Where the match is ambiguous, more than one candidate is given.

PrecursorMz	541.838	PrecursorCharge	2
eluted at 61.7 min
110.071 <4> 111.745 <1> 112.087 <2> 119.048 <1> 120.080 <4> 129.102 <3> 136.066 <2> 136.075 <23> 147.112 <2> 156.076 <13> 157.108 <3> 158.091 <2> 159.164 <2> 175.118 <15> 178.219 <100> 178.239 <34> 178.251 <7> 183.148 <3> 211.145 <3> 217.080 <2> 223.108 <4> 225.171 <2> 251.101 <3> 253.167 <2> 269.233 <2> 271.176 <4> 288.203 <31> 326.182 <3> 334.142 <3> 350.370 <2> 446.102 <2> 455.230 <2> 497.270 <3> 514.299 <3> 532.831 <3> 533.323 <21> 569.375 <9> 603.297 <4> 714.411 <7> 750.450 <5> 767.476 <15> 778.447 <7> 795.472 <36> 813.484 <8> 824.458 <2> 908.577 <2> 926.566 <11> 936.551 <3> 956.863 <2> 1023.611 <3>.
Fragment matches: 112.087 immonium R-NH3, 157.108 y1-H2O, 158.091 y1-NH3, 175.118 y1, 253.167 b2-NH3, 271.176 y2-NH3, 288.203 y2, 497.270 y4-NH3, 514.299 y4, 532.831 precursor-H2O++, 533.323 precursor-NH3++, 569.375 b5, 714.411 y6, 767.476 a7, 778.447 b7-NH3, 795.472 b7, 813.484 y7, 926.566 y8
Interpretation: RLVSLPEIR - 99%
Mods: none | Molecular formula: C48H87N15O13 | Monoisotopic mass: 1081.6608 Da | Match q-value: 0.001 | Precursor neutral mass: 1081.661 Da

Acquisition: The sample derives from Arabidopsis thaliana. Digested with trypsin. Fragmentation: HCD.